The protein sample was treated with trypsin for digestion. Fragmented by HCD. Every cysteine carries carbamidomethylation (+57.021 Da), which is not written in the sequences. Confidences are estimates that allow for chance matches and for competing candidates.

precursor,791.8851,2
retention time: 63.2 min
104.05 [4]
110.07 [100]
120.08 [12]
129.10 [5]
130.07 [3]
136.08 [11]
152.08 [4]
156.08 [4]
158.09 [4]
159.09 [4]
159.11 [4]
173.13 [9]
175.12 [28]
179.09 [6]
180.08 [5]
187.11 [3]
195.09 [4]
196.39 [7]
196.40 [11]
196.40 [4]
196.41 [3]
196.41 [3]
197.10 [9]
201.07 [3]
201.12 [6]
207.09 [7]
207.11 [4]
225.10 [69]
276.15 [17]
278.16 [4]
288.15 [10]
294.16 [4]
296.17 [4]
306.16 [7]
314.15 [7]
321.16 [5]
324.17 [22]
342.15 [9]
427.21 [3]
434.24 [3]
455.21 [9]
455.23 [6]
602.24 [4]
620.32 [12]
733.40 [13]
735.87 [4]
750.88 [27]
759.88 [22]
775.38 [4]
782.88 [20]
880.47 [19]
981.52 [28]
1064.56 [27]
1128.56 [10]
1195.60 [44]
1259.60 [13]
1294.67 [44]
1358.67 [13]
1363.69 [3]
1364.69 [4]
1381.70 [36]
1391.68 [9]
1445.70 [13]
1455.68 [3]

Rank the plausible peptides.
{"HSVMM(ox)TFLSNMLR": "near certain, 99%"}

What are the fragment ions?
imm H 110.07, b2 225.10, y10-CH4SO 1195.60, y11-CH4SO 1294.67, y12-CH4SO 1381.70, y1 175.12, y8 981.52, y9-CH4SO 1064.56, prec-CH4SO^2 759.88, b3 324.17, prec-H2O^2 782.88, y7 880.47, y11 1358.67, y10 1259.60, y12 1445.70, y6 733.40, y5 620.32, imm F 120.08, y9 1128.56, a2 197.10, b4 455.21, int LS-CO 173.13, b2-H2O 207.09, b3-H2O 306.16, int LS 201.12, b5 602.24, a3 296.17, imm M 104.05, y1-NH3 158.09, int SV-CO 159.11, int SV 187.11, a4 427.21

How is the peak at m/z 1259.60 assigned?
The ion observed at m/z 1259.60 is y10. It represents the last 10 residues (MMTFLSNMLR), charge 1+.

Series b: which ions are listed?
b2, b3, b4 and b5.

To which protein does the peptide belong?
Coatomer subunit gamma-2 (COPG2, Q9UBF2), residues 394 to 406.

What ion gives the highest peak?
m/z 110.07: imm H, the immonium ion of histidine.